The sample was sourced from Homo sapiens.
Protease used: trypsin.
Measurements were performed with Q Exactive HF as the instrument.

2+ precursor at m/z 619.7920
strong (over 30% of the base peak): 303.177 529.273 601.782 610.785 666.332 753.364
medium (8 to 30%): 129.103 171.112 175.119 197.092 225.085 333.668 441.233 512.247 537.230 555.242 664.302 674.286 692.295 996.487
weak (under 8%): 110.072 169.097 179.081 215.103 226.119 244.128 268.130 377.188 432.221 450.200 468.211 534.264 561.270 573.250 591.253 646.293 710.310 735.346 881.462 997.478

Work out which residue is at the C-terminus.
It is arginine (R).

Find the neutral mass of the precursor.
That works out to 1237.569 Da: (m/z − 1.00728) × 2.

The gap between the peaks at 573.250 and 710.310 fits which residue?
gap=137.060; residue=histidine (H); residue mass=137.059

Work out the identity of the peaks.
* 175.119 = y(1) +R
* 303.177 = y(2) +Q
* 432.221 = y(3) +E
* 529.273 = y(4) +P
* 666.332 = y(5) +H
* 333.668 = y(5) 2+
* 753.364 = y(6) +S
* 377.188 = y(6) 2+
* 881.462 = y(7) +K
* 441.233 = y(7) 2+
* 996.487 = y(8) +D
* 534.264 = y(9) 2+ +A
* 573.250 = b(5)
* 710.310 = b(6) +H
* 512.247 = y(4)-NH3
* 225.085 = b(2)-H2O
* 468.211 = b(4)-H2O
* 555.242 = b(5)-H2O
* 692.295 = b(6)-H2O
* 215.103 = a(2)
* 610.785 = prec-H2O 2+
* 244.128 = DK internal
* 110.072 = Imm-H

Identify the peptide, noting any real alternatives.
  (ac)-EADKSHPEQR 0.90

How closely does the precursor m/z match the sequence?
Theory gives m/z 619.7916; the error is then +0.6 ppm.

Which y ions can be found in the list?
y1, y2, y3, y4, y5, y6, y7, y8 and y9.